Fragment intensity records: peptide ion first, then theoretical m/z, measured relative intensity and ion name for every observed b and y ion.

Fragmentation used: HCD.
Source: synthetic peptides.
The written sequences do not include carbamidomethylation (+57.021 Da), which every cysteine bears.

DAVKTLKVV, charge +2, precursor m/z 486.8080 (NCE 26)
m/z 428.269 I 100 "b8^2+"
m/z 756.461 I 39 "b7"
m/z 217.155 I 37 "y2"
m/z 687.476 I 27 "y6"
m/z 187.071 I 25 "b2"
m/z 628.366 I 24 "b6"
m/z 286.140 I 14 "b3"
m/z 393.776 I 14 "y7^2+"
m/z 559.381 I 14 "y5"
m/z 429.295 I 13 "y8^2+"
m/z 515.282 I 9 "b5"
m/z 855.530 I 9 "b8"
m/z 118.086 I 8 "y1"
m/z 378.734 I 8 "b7^2+"
m/z 344.242 I 7 "y6^2+"
m/z 786.545 I 7 "y7"
m/z 345.250 I 6 "y3"
m/z 458.334 I 3 "y4"
m/z 258.145 I 2 "b5^2+"

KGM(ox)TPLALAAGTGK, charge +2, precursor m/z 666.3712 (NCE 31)
m/z 898.536 I 100 "y10"
m/z 204.134 I 45 "y2"
m/z 362.203 I 38 "y4"
m/z 433.241 I 37 "y5"
m/z 504.278 I 31 "y6"
m/z 1203.640 I 27 "y13"
m/z 305.182 I 23 "y3"
m/z 999.583 I 22 "y11"
m/z 617.362 I 21 "y7"
m/z 186.124 I 18 "b2"
m/z 828.465 I 18 "b8"
m/z 688.399 I 17 "y8"
m/z 147.113 I 16 "y1"
m/z 434.207 I 16 "b4"
m/z 450.255 I 16 "b9^2+"
m/z 970.539 I 16 "b10"
m/z 333.159 I 12 "b3"
m/z 715.381 I 12 "b7"
m/z 1027.560 I 11 "b11"
m/z 1128.608 I 10 "b12"
m/z 801.483 I 9 "y9"
m/z 1185.630 I 9 "b13"
m/z 414.736 I 6 "b8^2+"
m/z 449.771 I 6 "y10^2+"
m/z 564.808 I 6 "b12^2+"
m/z 485.773 I 5 "b10^2+"
m/z 593.318 I 5 "b13^2+"
m/z 1146.619 I 5 "y12"
m/z 514.284 I 3 "b11^2+"
m/z 358.194 I 2 "b7^2+"
m/z 500.295 I 2 "y11^2+"

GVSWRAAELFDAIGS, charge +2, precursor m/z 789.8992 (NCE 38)
m/z 1232.606 I 100 "b11"
m/z 857.426 I 60 "b8"
m/z 970.510 I 36 "b9"
m/z 1303.643 I 35 "b12"
m/z 728.384 I 13 "b7"
m/z 586.310 I 10 "b5"
m/z 157.097 I 8 "b2"
m/z 1117.579 I 7 "b10"
m/z 163.071 I 5 "y2"
m/z 276.155 I 4 "y3"
m/z 657.347 I 4 "b6"
m/z 106.050 I 3 "y1"
m/z 244.129 I 3 "b3"
m/z 429.217 I 3 "b8^2+"
m/z 485.759 I 3 "b9^2+"

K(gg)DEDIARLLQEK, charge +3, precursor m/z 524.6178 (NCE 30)
m/z 665.354 I 100 "y11^2+"
m/z 607.841 I 62 "y10^2+"
m/z 485.806 I 41 "y8^2+"
m/z 147.113 I 15 "y1"
m/z 543.319 I 15 "y9^2+"
m/z 713.370 I 8 "b11^2+"
m/z 276.155 I 7 "y2"
m/z 602.242 I 6 "b4"
m/z 358.172 I 5 "b2"
m/z 429.264 I 5 "y7^2+"
m/z 584.820 I 5 "b9^2+"
m/z 648.849 I 5 "b10^2+"
m/z 517.298 I 3 "y4"
m/z 528.278 I 3 "b8^2+"
m/z 404.214 I 2 "y3"
m/z 715.326 I 2 "b5"
m/z 857.520 I 2 "y7"
m/z 1055.548 I 2 "b8"
m/z 1085.631 I 2 "y9"

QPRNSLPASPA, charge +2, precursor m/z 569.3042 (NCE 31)
m/z 187.108 I 100 "y2"
m/z 951.501 I 55 "b9"
m/z 696.379 I 27 "b6"
m/z 274.140 I 17 "y3"
m/z 864.469 I 16 "b8"
m/z 442.230 I 9 "y5"
m/z 397.219 I 2 "b7^2+"
m/z 432.738 I 2 "b8^2+"
m/z 583.295 I 2 "b5"
m/z 348.693 I 1 "b6^2+"
m/z 476.254 I 1 "b9^2+"

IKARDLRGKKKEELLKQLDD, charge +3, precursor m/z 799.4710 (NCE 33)
m/z 954.099 I 100 "b16^2+"
m/z 584.352 I 89 "b5"
m/z 890.052 I 74 "b15^2+"
m/z 833.510 I 30 "b14^2+"
m/z 776.968 I 22 "b13^2+"
m/z 1018.129 I 22 "b17^2+"
m/z 618.309 I 20 "y5"
m/z 249.072 I 15 "y2"
m/z 907.031 I 15 "y15^2+"
m/z 712.446 I 13 "b12^2+"
m/z 490.214 I 9 "y4"
m/z 242.186 I 7 "b2"
m/z 583.878 I 7 "b10^2+"
m/z 647.925 I 7 "b11^2+"
m/z 134.045 I 4 "y1"
m/z 362.156 I 4 "y3"

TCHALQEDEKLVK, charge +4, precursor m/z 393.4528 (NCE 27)
m/z 147.113 I 100 "y1"
m/z 490.585 I 83 "y12^3+"
m/z 308.705 I 51 "y5^2+"
m/z 359.265 I 42 "y3"
m/z 470.182 I 41 "b4"
m/z 399.145 I 38 "b3"
m/z 246.181 I 33 "y2"
m/z 583.266 I 25 "b5"
m/z 494.769 I 23 "y8^2+"
m/z 860.472 I 23 "y7"
m/z 731.430 I 20 "y6"
m/z 366.219 I 17 "y6^2+"
m/z 437.242 I 16 "y11^3+"
m/z 586.830 I 15 "y10^2+"
m/z 711.324 I 14 "b6"
m/z 487.360 I 10 "y4"
m/z 551.311 I 10 "y9^2+"
m/z 244.184 I 8 "y4^2+"
m/z 292.136 I 8 "b5^2+"
m/z 1084.436 I 8 "b9"
m/z 262.086 I 7 "b2"
m/z 478.201 I 7 "b8^2+"

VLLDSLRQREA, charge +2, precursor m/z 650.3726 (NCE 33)
m/z 430.241 I 100 "y7^2+"
m/z 213.160 I 27 "b2"
m/z 541.327 I 15 "b9^2+"
m/z 605.849 I 15 "b10^2+"
m/z 544.296 I 9 "y9^2+"
m/z 487.754 I 7 "y8^2+"
m/z 600.838 I 7 "y10^2+"
m/z 503.257 I 6 "y4"
m/z 326.244 I 3 "b3"
m/z 441.271 I 3 "b4"
m/z 797.488 I 3 "b7"
m/z 375.199 I 2 "y3"
m/z 386.725 I 2 "y6^2+"
m/z 974.501 I 2 "y8"